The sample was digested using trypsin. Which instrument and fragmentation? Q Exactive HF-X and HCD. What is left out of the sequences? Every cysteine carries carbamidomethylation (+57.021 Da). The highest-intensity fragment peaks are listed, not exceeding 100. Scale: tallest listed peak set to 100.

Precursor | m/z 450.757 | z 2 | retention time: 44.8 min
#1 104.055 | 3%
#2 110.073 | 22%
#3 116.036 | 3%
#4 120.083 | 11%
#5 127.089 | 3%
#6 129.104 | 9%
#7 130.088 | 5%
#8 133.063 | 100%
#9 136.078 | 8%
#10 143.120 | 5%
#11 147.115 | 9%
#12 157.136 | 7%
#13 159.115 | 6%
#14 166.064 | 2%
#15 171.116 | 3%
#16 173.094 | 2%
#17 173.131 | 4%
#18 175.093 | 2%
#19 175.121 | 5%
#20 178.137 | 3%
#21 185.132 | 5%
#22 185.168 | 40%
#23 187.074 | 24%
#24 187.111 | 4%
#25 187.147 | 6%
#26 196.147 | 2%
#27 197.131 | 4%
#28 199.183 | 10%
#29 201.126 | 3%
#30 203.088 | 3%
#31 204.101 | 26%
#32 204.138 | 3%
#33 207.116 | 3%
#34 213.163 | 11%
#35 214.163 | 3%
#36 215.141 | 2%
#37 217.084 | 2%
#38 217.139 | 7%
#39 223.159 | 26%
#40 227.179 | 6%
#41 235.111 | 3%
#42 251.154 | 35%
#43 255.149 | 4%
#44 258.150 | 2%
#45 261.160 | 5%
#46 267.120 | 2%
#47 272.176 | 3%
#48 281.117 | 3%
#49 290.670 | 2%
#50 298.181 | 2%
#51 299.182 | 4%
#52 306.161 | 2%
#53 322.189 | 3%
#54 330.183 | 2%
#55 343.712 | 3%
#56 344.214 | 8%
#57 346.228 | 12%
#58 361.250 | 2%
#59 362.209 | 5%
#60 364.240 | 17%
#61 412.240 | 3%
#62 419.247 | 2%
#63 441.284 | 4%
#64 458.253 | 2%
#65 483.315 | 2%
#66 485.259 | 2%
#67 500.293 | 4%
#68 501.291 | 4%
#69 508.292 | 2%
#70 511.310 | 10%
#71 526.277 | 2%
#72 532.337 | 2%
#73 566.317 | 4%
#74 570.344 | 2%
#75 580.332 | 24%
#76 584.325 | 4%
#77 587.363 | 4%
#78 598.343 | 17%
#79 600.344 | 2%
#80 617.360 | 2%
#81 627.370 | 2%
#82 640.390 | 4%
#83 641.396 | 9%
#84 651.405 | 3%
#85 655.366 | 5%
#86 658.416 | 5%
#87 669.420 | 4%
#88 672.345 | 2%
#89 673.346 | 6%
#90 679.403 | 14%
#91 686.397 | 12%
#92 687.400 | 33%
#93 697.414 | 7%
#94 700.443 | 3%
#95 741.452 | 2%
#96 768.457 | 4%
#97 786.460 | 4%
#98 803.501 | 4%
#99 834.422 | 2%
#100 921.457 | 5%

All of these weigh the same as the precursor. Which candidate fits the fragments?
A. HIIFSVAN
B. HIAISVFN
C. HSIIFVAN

HIIFSVAN, candidate A.

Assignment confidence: 99%
Annotation: y1 at 133.063, y2 at 204.101, b2 at 251.154, b3 at 364.240, b4 at 511.310, b5 at 598.343, b6 at 697.414, b7 at 768.457, y1-NH3 at 116.036, y2-NH3 at 187.074, b3-H2O at 346.228, b5-H2O at 580.332, b5-H2O^2 at 290.670, b6-H2O at 679.403, a2 at 223.159, a4 at 483.315, a5 at 570.344, a6 at 669.420, internal VA-CO at 143.120, internal SV-CO at 159.115, internal VA at 171.116, internal SV at 187.111, internal II-CO at 199.183, internal FS-CO at 207.116, internal II at 227.179, internal FS at 235.111, internal SVA at 258.150, immonium H at 110.073, immonium F at 120.083